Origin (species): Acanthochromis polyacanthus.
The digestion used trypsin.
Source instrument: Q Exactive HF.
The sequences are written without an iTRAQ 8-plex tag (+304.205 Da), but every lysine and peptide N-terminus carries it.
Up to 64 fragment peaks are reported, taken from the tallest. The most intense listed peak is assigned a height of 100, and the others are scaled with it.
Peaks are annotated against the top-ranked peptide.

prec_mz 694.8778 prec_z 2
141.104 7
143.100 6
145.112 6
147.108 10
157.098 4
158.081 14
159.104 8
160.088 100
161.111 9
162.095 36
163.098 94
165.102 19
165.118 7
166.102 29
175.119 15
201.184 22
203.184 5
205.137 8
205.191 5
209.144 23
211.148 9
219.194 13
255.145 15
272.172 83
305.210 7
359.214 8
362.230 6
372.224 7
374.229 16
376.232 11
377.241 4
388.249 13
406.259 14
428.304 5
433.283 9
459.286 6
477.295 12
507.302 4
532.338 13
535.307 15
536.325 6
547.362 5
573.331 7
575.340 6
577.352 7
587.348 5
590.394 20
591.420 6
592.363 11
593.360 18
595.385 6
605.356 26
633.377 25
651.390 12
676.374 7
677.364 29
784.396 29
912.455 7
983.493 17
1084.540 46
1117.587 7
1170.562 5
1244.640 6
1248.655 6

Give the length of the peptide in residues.
It has 10 residues.

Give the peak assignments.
{"175.119": "y1", "255.145": "y2-NH3", "272.172": "y2", "406.259": "b1", "459.286": "b2-H2O", "477.295": "b2", "587.348": "b3-H2O", "605.356": "b3", "784.396": "y7", "912.455": "y8", "983.493": "y9", "1117.587": "b8"}

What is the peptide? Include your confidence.
TAQPANTEPR
Confidence: confident

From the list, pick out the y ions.
y1, y2, y7, y8 and y9.